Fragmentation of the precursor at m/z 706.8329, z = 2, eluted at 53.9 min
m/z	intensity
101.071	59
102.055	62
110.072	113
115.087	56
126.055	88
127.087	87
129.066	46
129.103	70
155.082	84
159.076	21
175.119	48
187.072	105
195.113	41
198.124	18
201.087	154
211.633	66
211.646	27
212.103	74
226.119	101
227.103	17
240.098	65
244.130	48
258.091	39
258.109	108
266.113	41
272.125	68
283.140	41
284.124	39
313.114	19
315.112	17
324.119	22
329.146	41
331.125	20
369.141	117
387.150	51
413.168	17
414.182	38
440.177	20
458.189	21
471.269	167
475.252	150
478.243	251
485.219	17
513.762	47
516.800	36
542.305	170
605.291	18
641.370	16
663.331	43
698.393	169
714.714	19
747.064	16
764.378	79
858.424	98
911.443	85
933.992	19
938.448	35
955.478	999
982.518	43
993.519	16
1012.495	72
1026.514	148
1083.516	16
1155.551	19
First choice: EGAEAPC[+57.0215]GVAPQAR
Posterior probability: 0.99
Also possible: nothing close
Calculated monoisotopic mass: 1411.6514 Da
Precursor mass error: -0.1 ppm
Share of listed intensity explained: 68%
Protein: Prostasin (PRSS8, Q16651)
Organism: Homo sapiens
Neutral mass: 1411.651 Da
Peak annotations:
y1	175.12
y4	471.27
y5	542.31
y6	641.37
y7	698.39
y8	858.42
y9	955.48
y9^2	478.24
y10	1026.51
y10^2	513.76
y11	1155.55
b2	187.07
b3	258.11
b4	387.15
b5	458.19
y9-NH3	938.45
y12-NH3^2	605.29
b3-H2O	240.10
b4-H2O	369.14
b5-H2O	440.18
a1	102.06
a2	159.08
int GA	129.07
int PQ-CO	198.12
int AE	201.09
int PQ	226.12
int PC[+57.0215]	258.09
int AEA	272.13
int PC[+57.0215]G	315.11
int GAEA	329.15
int PC[+57.0215]GV	414.18
int PC[+57.0215]GVA	485.22
imm. Q	101.07

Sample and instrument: The sample derives from Homo sapiens. Fragmentation = HCD.